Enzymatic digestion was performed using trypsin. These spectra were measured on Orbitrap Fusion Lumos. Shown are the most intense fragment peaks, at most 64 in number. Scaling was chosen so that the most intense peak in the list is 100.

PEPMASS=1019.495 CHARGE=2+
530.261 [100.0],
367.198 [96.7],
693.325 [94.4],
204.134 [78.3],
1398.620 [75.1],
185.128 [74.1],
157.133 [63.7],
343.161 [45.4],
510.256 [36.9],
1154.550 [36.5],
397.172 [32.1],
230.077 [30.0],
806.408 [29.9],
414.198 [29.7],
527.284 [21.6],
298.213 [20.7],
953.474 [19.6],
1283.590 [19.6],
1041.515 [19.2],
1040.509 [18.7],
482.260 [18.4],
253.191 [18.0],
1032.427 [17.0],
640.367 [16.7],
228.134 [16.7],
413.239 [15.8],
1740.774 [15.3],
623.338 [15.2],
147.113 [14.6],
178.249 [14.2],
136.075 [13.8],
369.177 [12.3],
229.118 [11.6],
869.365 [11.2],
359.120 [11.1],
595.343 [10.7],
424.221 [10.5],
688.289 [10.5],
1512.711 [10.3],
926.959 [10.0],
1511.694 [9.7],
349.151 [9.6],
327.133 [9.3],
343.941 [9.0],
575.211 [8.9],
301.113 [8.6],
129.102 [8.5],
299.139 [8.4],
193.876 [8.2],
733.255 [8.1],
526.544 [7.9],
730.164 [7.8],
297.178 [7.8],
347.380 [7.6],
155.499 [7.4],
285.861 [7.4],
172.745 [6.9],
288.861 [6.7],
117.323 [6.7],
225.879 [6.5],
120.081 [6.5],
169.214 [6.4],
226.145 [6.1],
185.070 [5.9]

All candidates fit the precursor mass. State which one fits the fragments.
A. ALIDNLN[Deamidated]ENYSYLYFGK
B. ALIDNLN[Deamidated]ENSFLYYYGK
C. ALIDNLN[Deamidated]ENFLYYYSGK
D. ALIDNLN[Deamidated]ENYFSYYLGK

Option B: ALIDNLN[Deamidated]ENSFLYYYGK.

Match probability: 0.99
Ion assignments: y4 = 530.261 | y3 = 367.198 | y5 = 693.325 | y2 = 204.134 | y11 = 1398.620 | b2 = 185.128 | a2 = 157.133 | internal IDN = 343.161 | b5-NH3 = 510.256 | y9 = 1154.550 | internal DN = 230.077 | y6 = 806.408 | b5 = 527.284 | b3 = 298.213 | y7 = 953.474 | y10 = 1283.590 | y8 M+1 = 1041.515 | y8 = 1040.509 | b6 = 640.367 | internal NL = 228.134 | b4 = 413.239 | y14 = 1740.774 | b6-NH3 = 623.338 | y1 = 147.113 | Y immonium = 136.075 | internal ID = 229.118 | internal N[Deamidated]EN = 359.120 | internal FLY = 424.221 | y12 = 1511.694 | internal NSF = 349.151 | internal YY = 327.133 | y1-H2O = 129.102 | internal YY-CO = 299.139 | F immonium = 120.081